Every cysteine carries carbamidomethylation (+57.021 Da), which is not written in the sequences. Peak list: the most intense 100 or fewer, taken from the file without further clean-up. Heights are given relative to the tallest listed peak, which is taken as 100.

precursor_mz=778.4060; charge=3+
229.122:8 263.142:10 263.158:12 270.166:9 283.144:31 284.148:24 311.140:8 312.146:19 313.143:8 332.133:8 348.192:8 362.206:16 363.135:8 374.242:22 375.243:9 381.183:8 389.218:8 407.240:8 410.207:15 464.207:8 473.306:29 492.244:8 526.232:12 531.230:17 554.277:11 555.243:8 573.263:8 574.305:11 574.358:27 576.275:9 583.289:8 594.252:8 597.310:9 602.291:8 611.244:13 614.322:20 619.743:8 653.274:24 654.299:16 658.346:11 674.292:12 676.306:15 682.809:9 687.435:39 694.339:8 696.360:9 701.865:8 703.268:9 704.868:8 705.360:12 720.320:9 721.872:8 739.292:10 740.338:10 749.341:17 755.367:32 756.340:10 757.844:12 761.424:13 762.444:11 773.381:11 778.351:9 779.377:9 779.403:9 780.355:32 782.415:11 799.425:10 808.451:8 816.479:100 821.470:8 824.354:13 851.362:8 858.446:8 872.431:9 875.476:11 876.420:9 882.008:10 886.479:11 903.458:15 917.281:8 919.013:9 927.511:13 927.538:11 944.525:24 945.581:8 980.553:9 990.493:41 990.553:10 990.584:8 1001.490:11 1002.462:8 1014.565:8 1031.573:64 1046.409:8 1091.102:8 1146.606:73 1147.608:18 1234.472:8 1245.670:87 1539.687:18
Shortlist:
1. LM[+15.9949]PVSSFFYVDSQELTVNIK, fairly confident, 90%
PTMs: oxidation on M2
Elemental formula: C107H165N23O33S
Calculated monoisotopic mass: 2332.1661 Da
Precursor mass error: +12.9 ppm
Share of listed intensity explained: 37%
Bond coverage: 10 of 19
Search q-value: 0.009
Source protein: Complement C3/4/5 macroglobulin domain-containing protein (A0A8D0CNZ9)
Position in protein: 215-234
Measured neutral mass: 2332.196 Da
Order not shown by the fragments: L1-F8, N18-K20
Marked peaks: 374.242 y3, 473.306 y4, 574.358 y5, 687.435 y6, 816.479 y7, 944.525 y8, 1031.573 y9, 1146.606 y10, 1245.670 y11, 704.868 y12 2+, 927.511 y8-NH3, 1014.565 y9-NH3, 614.322 y11-H2O 2+, 696.360 y12-NH3 2+, 410.207 int. FYV, 375.243 y3 M+1, 1147.608 y10 M+1

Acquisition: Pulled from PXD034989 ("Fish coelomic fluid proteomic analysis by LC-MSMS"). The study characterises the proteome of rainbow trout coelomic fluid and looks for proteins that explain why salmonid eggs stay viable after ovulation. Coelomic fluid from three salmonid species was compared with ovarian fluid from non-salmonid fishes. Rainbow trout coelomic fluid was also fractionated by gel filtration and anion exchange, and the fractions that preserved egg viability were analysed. Whole fluids stacked on NuPAGE gel and in-gel trypsin digested; HPLC fractions digested in solution. nanoLC on Aurora C18 column with 120 min (fluids) or 40 min (fractions) gradient, timsTOF Pro PASEF DDA. Proteins were proteolysed with trypsin. These spectra were measured on timsTOF Pro.